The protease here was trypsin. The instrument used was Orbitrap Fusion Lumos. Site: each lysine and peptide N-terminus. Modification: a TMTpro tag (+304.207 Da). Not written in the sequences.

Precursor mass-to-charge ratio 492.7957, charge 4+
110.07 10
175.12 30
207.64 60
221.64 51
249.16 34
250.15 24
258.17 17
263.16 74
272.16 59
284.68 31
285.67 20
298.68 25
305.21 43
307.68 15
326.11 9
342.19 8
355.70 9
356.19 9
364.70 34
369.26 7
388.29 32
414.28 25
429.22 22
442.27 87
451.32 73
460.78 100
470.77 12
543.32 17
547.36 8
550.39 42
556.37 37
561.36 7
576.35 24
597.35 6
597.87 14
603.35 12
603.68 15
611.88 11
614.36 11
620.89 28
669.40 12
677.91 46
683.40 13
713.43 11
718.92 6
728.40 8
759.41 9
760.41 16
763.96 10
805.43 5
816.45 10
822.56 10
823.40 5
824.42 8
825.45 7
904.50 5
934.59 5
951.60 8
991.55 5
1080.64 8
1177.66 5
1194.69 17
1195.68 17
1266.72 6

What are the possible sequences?
HTANEEKVK [very strong]

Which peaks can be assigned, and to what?
442.27 = b1, 263.16 = b2-H2O^2+, 451.32 = y1, 272.16 = b2^2+, 221.64 = b1^2+, 677.91 = y6^2+, 305.21 = whole tag, 550.39 = y2, 556.37 = y4^2+, 364.70 = b4^2+, 620.89 = y5^2+, 298.68 = b3-H2O^2+, 414.28 = a1, 429.22 = b5^2+, 543.32 = b2, 307.68 = b3^2+, 669.40 = y6-NH3^2+, 614.36 = b3, 713.43 = y7^2+, 611.88 = y5-H2O^2+, 110.07 = immonium H, 763.96 = y8^2+, 355.70 = b4-H2O^2+, 356.19 = b4-NH3^2+, 547.36 = y4-H2O^2+, 728.40 = b4

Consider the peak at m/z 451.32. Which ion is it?
m/z 451.32 is identified as y1, representing the last residue (K), charge 1+.

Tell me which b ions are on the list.
b1, b2, b3, b4 and b5.